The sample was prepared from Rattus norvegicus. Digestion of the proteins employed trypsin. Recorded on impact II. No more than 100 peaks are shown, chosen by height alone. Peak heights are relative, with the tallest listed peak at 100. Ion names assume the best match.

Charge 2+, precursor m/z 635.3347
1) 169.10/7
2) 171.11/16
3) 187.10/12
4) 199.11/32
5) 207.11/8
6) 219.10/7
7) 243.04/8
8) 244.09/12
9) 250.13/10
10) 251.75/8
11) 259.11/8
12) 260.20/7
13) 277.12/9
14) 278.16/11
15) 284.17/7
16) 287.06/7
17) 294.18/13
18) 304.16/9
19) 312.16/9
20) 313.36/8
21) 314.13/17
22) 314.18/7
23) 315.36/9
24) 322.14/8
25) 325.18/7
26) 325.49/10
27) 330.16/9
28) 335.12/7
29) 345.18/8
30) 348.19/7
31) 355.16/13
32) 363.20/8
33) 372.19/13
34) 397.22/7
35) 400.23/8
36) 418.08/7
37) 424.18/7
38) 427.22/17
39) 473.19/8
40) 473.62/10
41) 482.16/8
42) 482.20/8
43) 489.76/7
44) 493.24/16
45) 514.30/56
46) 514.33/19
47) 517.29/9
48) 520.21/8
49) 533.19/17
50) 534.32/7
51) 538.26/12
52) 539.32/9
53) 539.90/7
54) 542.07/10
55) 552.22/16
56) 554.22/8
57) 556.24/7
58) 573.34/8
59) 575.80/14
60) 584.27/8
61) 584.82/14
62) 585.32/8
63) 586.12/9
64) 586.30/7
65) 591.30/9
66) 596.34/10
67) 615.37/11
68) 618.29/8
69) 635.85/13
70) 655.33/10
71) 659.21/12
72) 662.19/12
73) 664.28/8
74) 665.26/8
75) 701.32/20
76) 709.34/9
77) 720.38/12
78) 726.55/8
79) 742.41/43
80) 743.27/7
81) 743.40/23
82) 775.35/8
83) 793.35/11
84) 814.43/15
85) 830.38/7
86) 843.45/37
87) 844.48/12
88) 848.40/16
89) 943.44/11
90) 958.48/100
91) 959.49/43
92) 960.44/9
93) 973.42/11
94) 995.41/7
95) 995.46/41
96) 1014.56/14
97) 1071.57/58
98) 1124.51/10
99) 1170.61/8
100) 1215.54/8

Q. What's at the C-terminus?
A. Arginine (R)

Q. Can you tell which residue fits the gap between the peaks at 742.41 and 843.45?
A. Spacing 101.04 -> threonine (T), residue mass 101.05.

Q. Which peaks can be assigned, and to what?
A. 304.16: y2 +ER, 514.30: y4 +PL, 742.41: y6 +EV, 843.45: y7 +T, 958.48: y8 +D, 1071.57: y9 +L, 584.82: y10++ +P, 199.11: b2 +TP, 427.22: b4 +LD, 596.34: y5-NH3, 363.20: y6-NH3++, 575.80: y10-H2O++, 294.18: b3-H2O, 171.11: a2, 655.33: int(PLDTEV), 585.32: y10++ iso1

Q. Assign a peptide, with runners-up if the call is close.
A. TPLDTEVPLER (99%)